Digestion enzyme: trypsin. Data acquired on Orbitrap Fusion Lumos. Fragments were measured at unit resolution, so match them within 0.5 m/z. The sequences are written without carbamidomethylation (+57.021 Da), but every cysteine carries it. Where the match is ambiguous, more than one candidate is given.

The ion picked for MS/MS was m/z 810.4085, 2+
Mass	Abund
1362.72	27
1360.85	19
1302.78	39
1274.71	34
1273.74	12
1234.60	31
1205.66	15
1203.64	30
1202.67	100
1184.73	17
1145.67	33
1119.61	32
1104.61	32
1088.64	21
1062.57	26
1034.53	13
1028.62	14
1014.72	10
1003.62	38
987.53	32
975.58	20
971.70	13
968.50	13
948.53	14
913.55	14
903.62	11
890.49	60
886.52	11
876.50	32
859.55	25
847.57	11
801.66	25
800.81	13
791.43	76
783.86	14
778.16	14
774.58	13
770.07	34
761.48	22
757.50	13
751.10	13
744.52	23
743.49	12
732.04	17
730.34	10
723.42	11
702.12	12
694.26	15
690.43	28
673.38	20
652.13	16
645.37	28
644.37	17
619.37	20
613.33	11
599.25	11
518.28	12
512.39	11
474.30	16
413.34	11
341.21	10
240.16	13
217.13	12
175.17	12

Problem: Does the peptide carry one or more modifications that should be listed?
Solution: No, none.

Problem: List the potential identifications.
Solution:
1) TDTPTTLVTATGEGAGK (confidence 0.99)

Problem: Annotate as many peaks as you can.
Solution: 791.43 = y9 | 890.49 = y10 | 1302.78 = y14 | 1003.62 = y11 | 1104.61 = y12 | 690.43 = y8 | 801.66 = precursor-H2O++ | 619.37 = y7 | 673.38 = y8-NH3 | 652.13 = y14++ | 1205.66 = y13 | 518.28 = y6 | 217.13 = b2 | 599.25 = b6-H2O | 730.34 = b7

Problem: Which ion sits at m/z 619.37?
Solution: m/z 619.37 represents y7, namely the last 7 residues (TGEGAGK), charge 1+.

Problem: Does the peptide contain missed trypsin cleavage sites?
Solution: None present.

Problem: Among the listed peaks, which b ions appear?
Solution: b2 and b7.

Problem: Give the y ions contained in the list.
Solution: y6, y7, y8, y9, y10, y11, y12, y13 and y14.